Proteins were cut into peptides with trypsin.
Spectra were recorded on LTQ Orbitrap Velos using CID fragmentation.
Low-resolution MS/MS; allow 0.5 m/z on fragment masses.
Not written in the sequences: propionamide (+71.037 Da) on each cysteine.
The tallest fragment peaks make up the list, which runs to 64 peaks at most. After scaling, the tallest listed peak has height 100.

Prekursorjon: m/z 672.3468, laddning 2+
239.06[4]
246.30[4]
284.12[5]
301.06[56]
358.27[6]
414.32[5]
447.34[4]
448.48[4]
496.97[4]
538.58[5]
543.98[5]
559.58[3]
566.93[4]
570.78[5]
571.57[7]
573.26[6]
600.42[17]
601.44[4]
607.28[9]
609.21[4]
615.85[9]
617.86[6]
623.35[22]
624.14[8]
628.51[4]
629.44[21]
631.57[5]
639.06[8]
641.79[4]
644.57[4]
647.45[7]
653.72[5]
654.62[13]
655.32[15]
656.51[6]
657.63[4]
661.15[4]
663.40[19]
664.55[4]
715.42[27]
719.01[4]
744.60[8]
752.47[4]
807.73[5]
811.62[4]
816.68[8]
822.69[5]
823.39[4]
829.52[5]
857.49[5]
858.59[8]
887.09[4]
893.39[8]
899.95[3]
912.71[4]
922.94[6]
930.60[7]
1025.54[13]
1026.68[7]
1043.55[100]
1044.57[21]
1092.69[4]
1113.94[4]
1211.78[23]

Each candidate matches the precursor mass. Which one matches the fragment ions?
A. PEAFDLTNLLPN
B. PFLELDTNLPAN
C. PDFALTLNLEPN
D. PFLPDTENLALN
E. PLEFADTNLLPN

B, namely PFLELDTNLPAN. Matched b and y ion counts: 3 for A, 12 for B, 2 for C, 5 for D and 3 for E.

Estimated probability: 0.99
Fragment matches:
301.06	y3
358.27	b3
414.32	y4
600.42	b5
601.44	b5 isotope
629.44	y6
663.40	precursor-H2O++
715.42	b6
744.60	y7
816.68	b7
857.49	y8
930.60	b8
1025.54	b9-H2O
1043.55	b9
1044.57	b9 isotope
1211.78	b11